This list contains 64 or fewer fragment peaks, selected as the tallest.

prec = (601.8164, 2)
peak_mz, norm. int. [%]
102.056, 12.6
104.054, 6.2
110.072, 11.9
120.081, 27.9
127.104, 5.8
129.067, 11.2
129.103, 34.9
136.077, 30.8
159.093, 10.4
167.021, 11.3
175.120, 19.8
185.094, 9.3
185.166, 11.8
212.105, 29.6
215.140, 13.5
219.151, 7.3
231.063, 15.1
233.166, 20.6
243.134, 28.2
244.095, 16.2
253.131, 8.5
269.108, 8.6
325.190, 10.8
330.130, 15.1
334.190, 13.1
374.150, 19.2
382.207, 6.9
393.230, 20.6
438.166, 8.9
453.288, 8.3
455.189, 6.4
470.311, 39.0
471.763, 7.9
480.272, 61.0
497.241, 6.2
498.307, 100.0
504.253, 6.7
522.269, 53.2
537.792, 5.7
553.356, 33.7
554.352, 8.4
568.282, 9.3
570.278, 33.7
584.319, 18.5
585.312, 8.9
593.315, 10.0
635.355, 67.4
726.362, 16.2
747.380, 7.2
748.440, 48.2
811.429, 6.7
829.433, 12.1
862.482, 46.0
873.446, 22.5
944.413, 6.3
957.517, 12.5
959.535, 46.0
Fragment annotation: 102.056 = imm. E, 120.081 = imm. F, 129.067 = b(2), 175.120 = y(1), 212.105 = internal PN, 215.140 = internal LE-CO, 243.134 = internal LE, 244.095 = b(3), 325.190 = internal PNL, 393.230 = y(3), 438.166 = b(5)-NH3, 455.189 = b(5), 471.763 = y(8)-NH3(2+), 480.272 = y(8)(2+), 504.253 = y(4)-H2O, 522.269 = y(4), 537.792 = y(9)(2+), 568.282 = b(6), 635.355 = y(5), 748.440 = y(6), 862.482 = y(7), 959.535 = y(8)
Putative peptide: AGDPNLLEAFR, probability 0.65 / AGDPNLIEAFR, probability 0.35
These differ only by I and L, which have the same mass.
Neutral mass: 1201.618 Da

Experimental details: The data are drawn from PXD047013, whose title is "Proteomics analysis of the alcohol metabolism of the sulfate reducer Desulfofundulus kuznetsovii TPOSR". Organism of origin: Desulfofundulus sp. TPOSR. Conditions of this sample: strain: TPOSR (DSM 110707); genome: GCF_011393055.1; material: cells; treatment: methanol (20 mM) as electron donor; time: mid-exponential phase. Enzyme used for proteolysis: trypsin. Instrument: Orbitrap Exploris 480, HCD.